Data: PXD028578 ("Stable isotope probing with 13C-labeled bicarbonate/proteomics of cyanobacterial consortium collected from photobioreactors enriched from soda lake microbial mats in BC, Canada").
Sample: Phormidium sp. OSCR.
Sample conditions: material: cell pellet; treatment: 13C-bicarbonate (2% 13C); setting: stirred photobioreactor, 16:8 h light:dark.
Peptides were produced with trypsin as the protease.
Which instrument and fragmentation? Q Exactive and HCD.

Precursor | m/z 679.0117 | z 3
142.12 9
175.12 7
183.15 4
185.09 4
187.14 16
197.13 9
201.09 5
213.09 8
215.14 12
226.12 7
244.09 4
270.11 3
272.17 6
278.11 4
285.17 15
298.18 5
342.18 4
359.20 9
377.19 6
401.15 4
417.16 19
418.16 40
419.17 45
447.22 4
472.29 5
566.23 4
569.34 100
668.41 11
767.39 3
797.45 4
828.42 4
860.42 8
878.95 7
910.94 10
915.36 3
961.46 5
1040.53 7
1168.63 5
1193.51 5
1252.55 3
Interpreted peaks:
175.12	y1 +R
272.17	y2 +P
359.20	y3 +S
472.29	y4 +I
569.34	y5 +P
285.17	y5++
1040.53	y9
1168.63	y10 +K
767.39	y13++ +M[Oxidation]FA
860.42	y15++ +GE
910.94	y16++ +T
961.46	y17++ +T
215.14	b2 +IT
342.18	y3-NH3
828.42	y15-CH4SO++
878.95	y16-CH4SO++
197.13	b2-H2O
298.18	b3-H2O
187.14	a2
185.09	internal-SP
244.09	internal-NE
Candidate peptides: {"ITTGEM[Oxidation]FAKDNEIPISPR": 0.99}
Formula: C88H143N23O30S; Monoisotopic mass: 2034.0092 Da; Bond coverage: 11 of 17; Precursor neutral mass: 2034.013 Da